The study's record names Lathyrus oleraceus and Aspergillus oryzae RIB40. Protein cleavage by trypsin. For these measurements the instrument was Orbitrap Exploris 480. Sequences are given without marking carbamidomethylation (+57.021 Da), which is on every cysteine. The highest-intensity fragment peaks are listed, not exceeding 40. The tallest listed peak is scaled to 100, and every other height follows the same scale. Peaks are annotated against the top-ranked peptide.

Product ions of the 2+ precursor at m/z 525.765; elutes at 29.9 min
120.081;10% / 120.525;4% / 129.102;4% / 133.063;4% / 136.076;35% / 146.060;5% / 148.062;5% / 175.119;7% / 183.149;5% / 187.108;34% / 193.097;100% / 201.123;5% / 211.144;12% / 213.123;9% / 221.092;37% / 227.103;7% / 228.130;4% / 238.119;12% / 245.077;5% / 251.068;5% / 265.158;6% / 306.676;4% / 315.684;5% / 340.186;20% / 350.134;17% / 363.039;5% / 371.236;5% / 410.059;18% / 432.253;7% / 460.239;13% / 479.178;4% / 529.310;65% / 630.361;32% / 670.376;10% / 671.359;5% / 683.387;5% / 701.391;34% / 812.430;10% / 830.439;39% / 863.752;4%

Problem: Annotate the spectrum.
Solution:
136.076 imm Y
175.119 y1
193.097 a2
221.092 b2
265.158 y5++
306.676 y6-H2O++
315.684 y6++
350.134 b3
432.253 y4
529.310 y5
630.361 y6
683.387 y7-H2O
701.391 y7
812.430 y8-H2O
830.439 y8

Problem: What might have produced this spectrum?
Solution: GYEATPSGLR, probability 99%

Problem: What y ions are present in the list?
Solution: y1, y4, y5, y6, y7 and y8.